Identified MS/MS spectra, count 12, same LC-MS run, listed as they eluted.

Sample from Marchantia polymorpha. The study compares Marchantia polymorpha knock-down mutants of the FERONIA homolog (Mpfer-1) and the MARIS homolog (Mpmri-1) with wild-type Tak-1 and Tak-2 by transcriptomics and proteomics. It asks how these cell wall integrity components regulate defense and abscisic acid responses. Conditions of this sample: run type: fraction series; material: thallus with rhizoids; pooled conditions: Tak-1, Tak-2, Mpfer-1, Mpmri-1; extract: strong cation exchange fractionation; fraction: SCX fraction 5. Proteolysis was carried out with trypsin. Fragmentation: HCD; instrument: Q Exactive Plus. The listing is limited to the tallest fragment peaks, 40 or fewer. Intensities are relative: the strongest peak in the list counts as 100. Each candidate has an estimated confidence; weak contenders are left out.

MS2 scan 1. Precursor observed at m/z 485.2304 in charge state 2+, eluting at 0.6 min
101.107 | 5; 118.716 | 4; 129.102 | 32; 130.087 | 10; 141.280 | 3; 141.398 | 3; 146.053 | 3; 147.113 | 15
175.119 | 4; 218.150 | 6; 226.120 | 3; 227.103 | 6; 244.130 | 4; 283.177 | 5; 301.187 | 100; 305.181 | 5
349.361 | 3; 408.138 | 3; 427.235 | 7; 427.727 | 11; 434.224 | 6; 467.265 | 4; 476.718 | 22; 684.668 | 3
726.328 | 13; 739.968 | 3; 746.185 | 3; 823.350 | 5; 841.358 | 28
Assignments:
a1: 101.11
y1-H2O: 129.10
y1-NH3: 130.09
y1: 147.11
y2: 218.15
b2-H2O: 226.12
b2-NH3: 227.10
b2: 244.13
y3: 305.18
internal DYE: 408.14
y4: 434.22
prec-NH3(2+): 476.72
y6: 726.33
b7: 823.35
y7: 841.36
Peptide call: KDYEESAK (0.99)
PTMs: none | Monoisotopic mass: 968.4451 Da | Intensity explained: 51%

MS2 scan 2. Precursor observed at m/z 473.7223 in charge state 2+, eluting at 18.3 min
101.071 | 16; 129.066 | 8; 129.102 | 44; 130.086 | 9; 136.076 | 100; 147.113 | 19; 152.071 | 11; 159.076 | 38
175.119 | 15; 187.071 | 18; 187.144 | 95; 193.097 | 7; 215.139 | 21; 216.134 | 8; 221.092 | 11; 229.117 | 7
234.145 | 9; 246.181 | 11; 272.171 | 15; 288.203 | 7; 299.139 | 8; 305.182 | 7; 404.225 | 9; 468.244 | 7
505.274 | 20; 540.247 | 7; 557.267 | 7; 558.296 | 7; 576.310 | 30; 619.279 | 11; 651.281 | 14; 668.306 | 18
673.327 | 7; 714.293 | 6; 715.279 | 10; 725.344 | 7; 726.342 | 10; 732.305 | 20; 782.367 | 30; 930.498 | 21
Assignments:
imm Q: 101.07
y1-H2O: 129.10
y1-NH3: 130.09
imm Y: 136.08
y1: 147.11
a2: 193.10
y2-H2O: 216.13
b2: 221.09
y2: 234.15
y3: 305.18
y4: 468.24
y6: 725.34
y6 13C: 726.34
y7: 782.37
Peptide call: YGEQYASK picked at isotope +1 (0.85)
PTMs: none | Monoisotopic mass: 944.4240 Da | Intensity explained: 39%
Probably co-isolated: DASSKPASVATQTR, 3+, precursor 473.58. Ions: y1 175.12, b2 187.07, y3 404.23, y4 505.27, y5 576.31, y9 930.50

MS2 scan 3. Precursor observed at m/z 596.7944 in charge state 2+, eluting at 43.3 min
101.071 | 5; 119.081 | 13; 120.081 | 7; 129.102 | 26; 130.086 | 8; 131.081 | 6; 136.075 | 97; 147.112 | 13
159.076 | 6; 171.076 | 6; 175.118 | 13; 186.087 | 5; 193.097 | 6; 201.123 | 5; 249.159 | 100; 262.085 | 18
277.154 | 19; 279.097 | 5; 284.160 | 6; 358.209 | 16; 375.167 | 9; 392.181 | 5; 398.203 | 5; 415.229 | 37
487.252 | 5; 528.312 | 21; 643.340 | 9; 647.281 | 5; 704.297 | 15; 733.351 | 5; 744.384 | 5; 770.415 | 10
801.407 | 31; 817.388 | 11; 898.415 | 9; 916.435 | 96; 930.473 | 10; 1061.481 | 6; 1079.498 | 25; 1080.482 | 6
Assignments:
y1-H2O: 129.10
y1-NH3: 130.09
internal GT-CO: 131.08
imm Y: 136.08
y1: 147.11
internal GT: 159.08
a2: 249.16
b2: 277.15
internal YD: 279.10
y3: 358.21
b3: 392.18
y4-NH3: 398.20
y4: 415.23
y5: 528.31
y6: 643.34
y7: 744.38
y8: 801.41
y9: 916.44
y10-H2O: 1061.48
y10: 1079.50
Peptide call: LYDGTDIGPNK (0.99)
PTMs: none | Monoisotopic mass: 1191.5772 Da | Intensity explained: 76%

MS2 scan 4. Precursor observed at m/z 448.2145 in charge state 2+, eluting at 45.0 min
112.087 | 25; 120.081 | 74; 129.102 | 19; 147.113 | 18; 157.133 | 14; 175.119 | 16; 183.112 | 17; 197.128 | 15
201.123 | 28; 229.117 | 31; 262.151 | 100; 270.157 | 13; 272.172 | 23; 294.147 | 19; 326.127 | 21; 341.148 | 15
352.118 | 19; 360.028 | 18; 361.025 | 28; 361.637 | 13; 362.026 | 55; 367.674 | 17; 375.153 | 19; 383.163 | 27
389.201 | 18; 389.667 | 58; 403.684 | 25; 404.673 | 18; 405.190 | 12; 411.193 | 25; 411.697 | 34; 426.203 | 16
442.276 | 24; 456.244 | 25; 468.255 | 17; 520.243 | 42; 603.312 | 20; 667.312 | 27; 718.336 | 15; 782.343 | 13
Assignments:
imm F: 120.08
y1-H2O: 129.10
y1: 147.11
a2: 201.12
b2: 229.12
y2: 294.15
y6-NH3(2+): 383.16
y4-CH4SO: 456.24
y4: 520.24
y5-CH4SO: 603.31
y5: 667.31
y6-CH4SO: 718.34
y6: 782.34
Peptide call: LDFPEM[+15.9949]K (0.99)
PTMs: oxidation on M6 | Monoisotopic mass: 894.4157 Da | Intensity explained: 35%

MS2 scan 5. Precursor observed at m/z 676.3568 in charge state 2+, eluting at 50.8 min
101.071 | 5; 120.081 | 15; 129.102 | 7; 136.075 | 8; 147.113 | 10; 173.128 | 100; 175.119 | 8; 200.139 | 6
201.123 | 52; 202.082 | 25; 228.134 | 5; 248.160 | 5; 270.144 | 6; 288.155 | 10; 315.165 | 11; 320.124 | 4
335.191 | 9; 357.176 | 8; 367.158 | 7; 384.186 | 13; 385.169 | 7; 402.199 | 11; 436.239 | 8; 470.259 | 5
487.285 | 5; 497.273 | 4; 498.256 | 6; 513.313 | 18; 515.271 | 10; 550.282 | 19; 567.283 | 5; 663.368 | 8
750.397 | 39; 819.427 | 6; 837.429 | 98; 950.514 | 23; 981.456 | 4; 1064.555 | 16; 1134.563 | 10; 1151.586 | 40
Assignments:
y1-H2O: 129.10
y1: 147.11
a2: 173.13
internal NL-CO: 200.14
b2: 201.12
internal SN: 202.08
internal NL: 228.13
y2: 248.16
b3-H2O: 270.14
b3: 288.16
internal LSN: 315.17
y3: 335.19
b4-H2O: 384.19
b4-NH3: 385.17
b4: 402.20
y4: 436.24
b5-H2O: 497.27
b5-NH3: 498.26
y5: 550.28
y6: 663.37
y7: 750.40
y8: 837.43
y9: 950.51
y10: 1064.56
y11-NH3: 1134.56
y11: 1151.59
Peptide call: SLSNLSSINTSTK (0.99)
PTMs: none | Monoisotopic mass: 1350.6991 Da | Intensity explained: 83%

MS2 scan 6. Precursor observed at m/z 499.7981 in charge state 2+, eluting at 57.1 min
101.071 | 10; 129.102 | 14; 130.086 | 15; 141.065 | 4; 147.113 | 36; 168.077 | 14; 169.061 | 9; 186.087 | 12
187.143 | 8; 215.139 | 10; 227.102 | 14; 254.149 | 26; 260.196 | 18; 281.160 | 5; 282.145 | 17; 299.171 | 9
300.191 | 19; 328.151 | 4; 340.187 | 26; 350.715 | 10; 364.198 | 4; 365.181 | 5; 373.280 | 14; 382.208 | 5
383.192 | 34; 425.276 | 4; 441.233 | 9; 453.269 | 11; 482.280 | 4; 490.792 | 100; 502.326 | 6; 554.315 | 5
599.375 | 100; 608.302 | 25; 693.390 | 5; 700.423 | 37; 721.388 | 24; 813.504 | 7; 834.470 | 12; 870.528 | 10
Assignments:
a1: 101.07
y1-H2O: 129.10
y1-NH3: 130.09
y1: 147.11
b2-H2O: 168.08
b2-NH3: 169.06
b2: 186.09
internal IT-CO: 187.14
internal IT: 215.14
internal PE: 227.10
y2: 260.20
b3-H2O: 281.16
b3-NH3: 282.15
b3: 299.17
y5(2+): 300.19
internal TPE: 328.15
internal PEI: 340.19
y6(2+): 350.72
y3: 373.28
b4-H2O: 382.21
b4-NH3: 383.19
internal ITPE: 441.23
internal PEII: 453.27
prec-H2O(2+): 490.79
y4: 502.33
y5: 599.38
b6-H2O: 608.30
y6: 700.42
b7-H2O: 721.39
y7: 813.50
b8-H2O: 834.47
y8: 870.53
Peptide call: QGITPEIIK (0.99)
PTMs: none | Monoisotopic mass: 997.5808 Da | Intensity explained: 92%

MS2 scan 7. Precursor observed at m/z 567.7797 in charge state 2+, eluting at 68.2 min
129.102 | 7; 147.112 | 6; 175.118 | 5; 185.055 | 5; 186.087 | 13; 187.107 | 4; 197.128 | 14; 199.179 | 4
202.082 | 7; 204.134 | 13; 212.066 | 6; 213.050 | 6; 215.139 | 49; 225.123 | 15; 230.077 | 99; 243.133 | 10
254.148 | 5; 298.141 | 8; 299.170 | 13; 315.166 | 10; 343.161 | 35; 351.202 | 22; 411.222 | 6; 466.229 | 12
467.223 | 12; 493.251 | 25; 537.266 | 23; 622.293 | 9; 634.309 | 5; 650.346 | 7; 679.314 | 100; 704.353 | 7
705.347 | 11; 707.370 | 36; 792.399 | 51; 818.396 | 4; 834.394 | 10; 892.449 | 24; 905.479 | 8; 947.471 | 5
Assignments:
y1: 175.12
a2: 202.08
b2-H2O: 212.07
b2-NH3: 213.05
b2: 230.08
a3: 315.17
b3: 343.16
y5: 493.25
y6: 622.29
y7: 679.31
y8: 792.40
y9: 905.48
Peptide call: DNLLGEGGFGR (0.99)
PTMs: none | Monoisotopic mass: 1133.5465 Da | Intensity explained: 51%

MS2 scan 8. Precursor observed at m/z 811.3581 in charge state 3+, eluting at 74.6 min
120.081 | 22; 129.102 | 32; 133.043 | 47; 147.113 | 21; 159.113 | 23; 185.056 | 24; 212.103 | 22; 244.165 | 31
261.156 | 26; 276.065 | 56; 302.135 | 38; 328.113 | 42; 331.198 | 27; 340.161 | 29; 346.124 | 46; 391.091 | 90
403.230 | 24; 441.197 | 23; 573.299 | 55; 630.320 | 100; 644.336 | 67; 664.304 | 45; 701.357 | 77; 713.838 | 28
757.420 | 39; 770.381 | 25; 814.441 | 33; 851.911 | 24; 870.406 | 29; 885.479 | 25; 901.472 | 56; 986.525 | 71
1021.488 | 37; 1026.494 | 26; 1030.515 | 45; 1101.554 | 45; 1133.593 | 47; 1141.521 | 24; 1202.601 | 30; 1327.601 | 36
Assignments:
y1-H2O: 129.10
a1: 133.04
y1: 147.11
y2: 261.16
b2: 276.07
internal DDP: 328.11
internal PNQ: 340.16
b3: 391.09
y4: 403.23
y12(2+): 664.30
y13(2+): 713.84
y14(2+): 770.38
y15(2+): 851.91
y8: 870.41
y18(2+): 1021.49
y10: 1026.49
y11: 1141.52
y12: 1327.60
Peptide call: C[+57.0215]DDPNQYLVWDGVHNTDAANK (0.99)
PTMs: carbamidomethylation on C1 | Monoisotopic mass: 2431.0499 Da | Intensity explained: 40%

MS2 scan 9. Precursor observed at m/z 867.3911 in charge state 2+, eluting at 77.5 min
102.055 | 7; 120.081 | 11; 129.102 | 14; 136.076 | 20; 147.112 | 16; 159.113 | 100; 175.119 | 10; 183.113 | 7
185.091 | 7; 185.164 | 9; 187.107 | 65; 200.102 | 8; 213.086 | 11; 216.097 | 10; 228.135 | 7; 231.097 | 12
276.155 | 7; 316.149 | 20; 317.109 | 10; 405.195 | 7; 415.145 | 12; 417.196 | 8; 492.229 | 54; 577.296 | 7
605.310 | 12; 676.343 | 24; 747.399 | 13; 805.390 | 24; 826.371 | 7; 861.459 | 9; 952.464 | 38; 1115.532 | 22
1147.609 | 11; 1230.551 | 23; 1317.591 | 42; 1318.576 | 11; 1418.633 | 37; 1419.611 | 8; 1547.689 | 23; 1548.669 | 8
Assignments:
imm E: 102.06
imm F: 120.08
y1-H2O: 129.10
imm Y: 136.08
y1: 147.11
a2: 159.11
b2: 187.11
internal ET-H2O: 213.09
internal ET: 231.10
y2: 276.16
b3: 316.15
y3: 405.20
b4: 417.20
y4: 492.23
y5: 605.31
y6: 676.34
y7: 805.39
y8: 952.46
y9: 1115.53
y10: 1230.55
y11: 1317.59
y12: 1418.63
y13: 1547.69
Peptide call: SVETSDYFEAISEEK (0.99)
PTMs: none | Monoisotopic mass: 1732.7679 Da | Intensity explained: 80%

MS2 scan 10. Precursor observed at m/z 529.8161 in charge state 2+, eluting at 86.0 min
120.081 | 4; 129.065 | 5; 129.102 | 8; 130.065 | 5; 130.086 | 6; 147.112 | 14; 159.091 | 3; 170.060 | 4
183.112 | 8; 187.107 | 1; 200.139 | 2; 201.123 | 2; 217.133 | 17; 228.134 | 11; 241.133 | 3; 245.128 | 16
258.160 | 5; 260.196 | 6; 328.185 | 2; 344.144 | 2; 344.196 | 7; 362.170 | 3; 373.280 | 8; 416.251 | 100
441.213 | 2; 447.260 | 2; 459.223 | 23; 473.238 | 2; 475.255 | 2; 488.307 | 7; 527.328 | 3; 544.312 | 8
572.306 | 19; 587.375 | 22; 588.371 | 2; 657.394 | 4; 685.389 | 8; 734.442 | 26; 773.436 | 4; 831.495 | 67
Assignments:
imm F: 120.08
b2: 129.07
y1-H2O: 129.10
y1-NH3: 130.09
y1: 147.11
a3: 200.14
internal PF-CO: 217.13
b3: 228.13
internal PF: 245.13
y2: 260.20
internal VDI: 328.19
internal VPF: 344.20
internal FVD: 362.17
y3: 373.28
y7(2+): 416.25
internal PFVD: 459.22
internal FVDI: 475.26
y4: 488.31
internal PFVDI: 572.31
y5: 587.38
internal PFVDIL: 685.39
y6: 734.44
y7: 831.50
Peptide call: AGVPFVDILK (0.99)
PTMs: none | Monoisotopic mass: 1057.6172 Da | Intensity explained: 87%

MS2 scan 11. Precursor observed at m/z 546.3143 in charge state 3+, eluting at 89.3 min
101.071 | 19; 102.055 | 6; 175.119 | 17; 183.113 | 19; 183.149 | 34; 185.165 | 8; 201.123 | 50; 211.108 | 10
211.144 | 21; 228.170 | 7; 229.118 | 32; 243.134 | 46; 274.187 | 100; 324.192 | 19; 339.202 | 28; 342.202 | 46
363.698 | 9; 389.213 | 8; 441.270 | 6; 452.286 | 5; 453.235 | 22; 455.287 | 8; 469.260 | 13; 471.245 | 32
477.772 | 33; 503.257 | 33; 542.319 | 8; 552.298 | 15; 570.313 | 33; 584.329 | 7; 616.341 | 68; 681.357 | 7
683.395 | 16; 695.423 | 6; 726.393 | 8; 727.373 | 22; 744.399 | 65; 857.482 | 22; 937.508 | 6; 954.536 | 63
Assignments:
imm Q: 101.07
a1: 102.06
y1: 175.12
internal IP-CO: 183.15
a2: 201.12
b2-H2O: 211.11
internal IP: 211.14
b2: 229.12
internal LE: 243.13
y2: 274.19
b3-H2O: 324.19
internal PLQ: 339.20
b3: 342.20
y6-H2O(2+): 363.70
y3: 389.21
internal VLEV: 441.27
internal IPLQ: 452.29
b4-H2O: 453.24
internal LEVI: 455.29
y8-NH3(2+): 469.26
b4: 471.25
y8(2+): 477.77
y4: 503.26
a5: 542.32
b5-H2O: 552.30
b5: 570.31
y5: 616.34
internal PLQLND: 681.36
b6: 683.40
y6-H2O: 726.39
y6-NH3: 727.37
y6: 744.40
y7: 857.48
y8-NH3: 937.51
y8: 954.54
Peptide call: EVLEVIPLQLNDVR (0.99)
PTMs: none | Monoisotopic mass: 1635.9196 Da | Intensity explained: 95%

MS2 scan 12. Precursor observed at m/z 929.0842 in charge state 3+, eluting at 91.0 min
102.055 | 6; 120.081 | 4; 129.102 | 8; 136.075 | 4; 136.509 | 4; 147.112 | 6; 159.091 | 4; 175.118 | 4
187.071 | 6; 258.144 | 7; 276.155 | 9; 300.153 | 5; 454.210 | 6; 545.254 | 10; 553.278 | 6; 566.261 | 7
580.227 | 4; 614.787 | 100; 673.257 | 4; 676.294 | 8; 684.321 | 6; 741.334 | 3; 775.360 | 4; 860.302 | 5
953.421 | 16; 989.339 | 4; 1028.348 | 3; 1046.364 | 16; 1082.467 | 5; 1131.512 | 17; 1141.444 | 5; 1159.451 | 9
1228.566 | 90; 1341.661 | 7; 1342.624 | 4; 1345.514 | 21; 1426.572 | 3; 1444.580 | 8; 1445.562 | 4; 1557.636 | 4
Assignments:
imm E: 102.06
y1-H2O: 129.10
y1: 147.11
imm W: 159.09
internal DA: 187.07
y2-H2O: 258.14
y2: 276.16
internal EGI: 300.15
internal PPMQ: 454.21
y5: 545.25
internal PPMQV: 553.28
y10(2+): 566.26
y11(2+): 614.79
y6: 676.29
internal PPMQVM: 684.32
y7: 775.36
b8: 860.30
b9: 989.34
b10-H2O: 1028.35
b10: 1046.36
y10: 1131.51
b11-H2O: 1141.44
b11: 1159.45
y11: 1228.57
b13: 1345.51
b14-H2O: 1426.57
b14: 1444.58
Peptide call: WGDAADEDEGIEGVLPPMQVMGPDEK (0.99)
PTMs: none | Monoisotopic mass: 2784.2259 Da | Intensity explained: 85%